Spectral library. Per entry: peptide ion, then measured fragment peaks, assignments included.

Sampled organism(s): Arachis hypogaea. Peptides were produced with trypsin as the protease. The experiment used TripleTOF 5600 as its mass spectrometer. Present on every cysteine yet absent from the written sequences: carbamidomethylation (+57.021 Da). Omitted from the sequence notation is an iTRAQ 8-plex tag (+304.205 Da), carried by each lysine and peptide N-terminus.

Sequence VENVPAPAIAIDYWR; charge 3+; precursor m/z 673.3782
110.068 / 30
130.061 / 21
136.071 / 33
138.032 / 23
141.097 / 44
143.097 / 22
147.104 / 17
159.089 / 38 (imm. W)
169.092 / 68
175.116 / 46 (y1)
201.178 / 56
203.181 / 22
219.191 / 39
221.193 / 19
233.128 / 14
255.079 / 15
259.093 / 23
282.184 / 15
300.161 / 25
305.203 / 30
305.215 / 20 (tag ion)
323.218 / 11
353.216 / 22 (int(APAI))
362.227 / 12
376.237 / 12
376.262 / 15
390.303 / 12
404.282 / 58 (b1)
418.287 / 35
418.307 / 13
451.315 / 42
487.320 / 18
507.255 / 21
524.257 / 31 (y3)
524.281 / 20
533.318 / 29 (b2)
533.346 / 19
546.354 / 20
620.338 / 12
639.287 / 13 (y4)
646.409 / 18
647.349 / 33
647.380 / 100
675.388 / 14
676.410 / 20
685.337 / 12
718.478 / 16
746.441 / 47 (b4)
749.410 / 23
752.386 / 21 (y5)
787.499 / 13
789.498 / 11
823.413 / 24 (y6)
823.434 / 27
862.505 / 15
914.563 / 20
936.493 / 20 (y7)
936.532 / 20
955.469 / 19
1007.531 / 20 (y8)
1007.587 / 16
1104.593 / 26 (y9)
1104.623 / 28
1272.696 / 28 (y11)
Confidence: very high